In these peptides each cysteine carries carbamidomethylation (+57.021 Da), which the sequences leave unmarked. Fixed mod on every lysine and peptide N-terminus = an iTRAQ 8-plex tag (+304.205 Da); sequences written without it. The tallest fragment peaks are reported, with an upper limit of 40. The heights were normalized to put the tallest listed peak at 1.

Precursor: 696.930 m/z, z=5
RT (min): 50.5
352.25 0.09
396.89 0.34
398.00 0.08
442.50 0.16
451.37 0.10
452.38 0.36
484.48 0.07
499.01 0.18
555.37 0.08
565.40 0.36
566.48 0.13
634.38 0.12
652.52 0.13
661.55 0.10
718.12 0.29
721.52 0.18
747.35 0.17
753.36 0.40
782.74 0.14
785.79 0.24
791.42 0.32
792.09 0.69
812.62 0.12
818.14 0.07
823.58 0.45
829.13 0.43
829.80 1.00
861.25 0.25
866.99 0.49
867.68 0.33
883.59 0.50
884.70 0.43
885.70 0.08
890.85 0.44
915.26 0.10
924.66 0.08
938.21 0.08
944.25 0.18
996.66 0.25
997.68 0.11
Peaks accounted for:
883.59 b5
866.99 y24³⁺
890.85 y25³⁺
829.13 y23³⁺
753.36 y21³⁺
565.40 b2
452.38 b1
791.42 y22³⁺
718.12 y13²⁺
996.66 b6
499.01 b6²⁺
442.50 b5²⁺
782.74 y14²⁺
566.48 b2 13C
652.52 b3
812.62 b4
634.38 b3-H2O
997.68 b6 13C
661.55 b9²⁺
915.26 b14-H2O²⁺
555.37 b7²⁺
818.14 y15²⁺
484.48 y4
Ranking:
1. FLSCALIDPTHEGTAEGM[Oxidation]ENM[Oxidation]ADAVTHAR (confidence 90%)
Chemical formula: C138[13C]7H230N41[15N]O51S3
Monoisotopic mass: 3479.6062 Da
Bond coverage: 13 of 28
Protein: Golgi brefeldin A resistant guanine nucleotide exchange factor 1 (Gbf1, F1M8X9)
Observed mass: 3479.614 Da

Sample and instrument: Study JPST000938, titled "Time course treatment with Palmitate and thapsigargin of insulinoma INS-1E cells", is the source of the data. The analysed material came from Rattus rattus. Conditions of this sample: material: INS-1E insulinoma cells; strain: INS-1E. Protein digestion was performed with trypsin. Note that the data were acquired on LTQ Orbitrap Velos with CID fragmentation. Low-resolution MS/MS; allow 0.5 m/z on fragment masses.